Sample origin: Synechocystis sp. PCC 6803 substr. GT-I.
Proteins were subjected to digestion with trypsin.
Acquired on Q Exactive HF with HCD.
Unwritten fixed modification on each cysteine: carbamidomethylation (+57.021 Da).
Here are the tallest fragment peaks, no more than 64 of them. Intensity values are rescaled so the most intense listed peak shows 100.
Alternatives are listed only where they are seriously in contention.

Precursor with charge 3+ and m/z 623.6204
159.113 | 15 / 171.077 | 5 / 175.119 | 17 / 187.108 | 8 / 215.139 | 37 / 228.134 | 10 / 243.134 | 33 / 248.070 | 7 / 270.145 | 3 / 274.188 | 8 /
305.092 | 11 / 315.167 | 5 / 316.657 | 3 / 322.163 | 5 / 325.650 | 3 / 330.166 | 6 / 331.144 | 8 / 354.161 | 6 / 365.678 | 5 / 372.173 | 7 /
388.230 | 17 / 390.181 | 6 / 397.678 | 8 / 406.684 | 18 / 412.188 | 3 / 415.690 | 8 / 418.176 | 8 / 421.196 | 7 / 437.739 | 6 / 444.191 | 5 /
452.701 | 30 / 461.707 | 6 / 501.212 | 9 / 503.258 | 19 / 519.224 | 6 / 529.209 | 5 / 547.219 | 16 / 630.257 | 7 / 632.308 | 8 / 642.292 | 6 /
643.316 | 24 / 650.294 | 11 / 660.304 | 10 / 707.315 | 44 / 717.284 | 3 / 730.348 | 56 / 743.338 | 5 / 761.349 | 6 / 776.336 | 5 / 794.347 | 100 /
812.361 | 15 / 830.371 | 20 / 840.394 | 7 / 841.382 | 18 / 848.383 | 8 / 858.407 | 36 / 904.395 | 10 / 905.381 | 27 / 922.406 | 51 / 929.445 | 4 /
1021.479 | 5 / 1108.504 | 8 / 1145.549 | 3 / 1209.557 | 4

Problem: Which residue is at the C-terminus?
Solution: Arginine, written R.

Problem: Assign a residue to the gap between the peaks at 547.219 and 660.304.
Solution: The interval measures 113.085 and matches leucine or isoleucine (L/I), residue mass 113.084.

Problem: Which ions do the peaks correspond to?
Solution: {"y1 +R": 175.119, "y2 +V": 274.188, "y3 +N": 388.230, "y4 +D": 503.258, "y5 +M(ox)": 650.294, "y5^2": 325.650, "y6 +G": 707.315, "y6^2": 354.161, "y7 +S": 794.347, "y7^2": 397.678, "y8 +Q": 922.406, "y8^2": 461.707, "y9 +V": 1021.479, "y10 +S": 1108.504, "y11 +T": 1209.557, "b2 +LE": 243.134, "b3 +S": 330.166, "b5 +CG": 547.219, "b6 +L": 660.304, "b7 +T": 761.349, "b8 +S": 848.383, "y6-64": 643.316, "y6-64^2": 322.163, "y7-64": 730.348, "y7-18": 776.336, "y7-64^2": 365.678, "y8-64": 858.407, "y8-18": 904.395, "y8-17": 905.381, "y8-18^2": 452.701, "y11-64": 1145.549, "b5-18": 529.209, "b6-18": 642.292, "b7-18": 743.338, "b8-18": 830.371, "b9-18": 929.445, "a2": 215.139, "a5": 519.224, "a6": 632.308, "int. SV-28": 159.113, "int. SV": 187.108, "int. VQ": 228.134, "int. SC": 248.070, "int. SCG": 305.092, "int. SVQ": 315.167, "int. CGL": 331.144, "int. SCGL": 418.176}

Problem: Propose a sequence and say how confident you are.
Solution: LESCGLTSVQSGM(ox)DNVR 99%

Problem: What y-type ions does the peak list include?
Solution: y1, y2, y3, y4, y5, y6, y7, y8, y9, y10 and y11.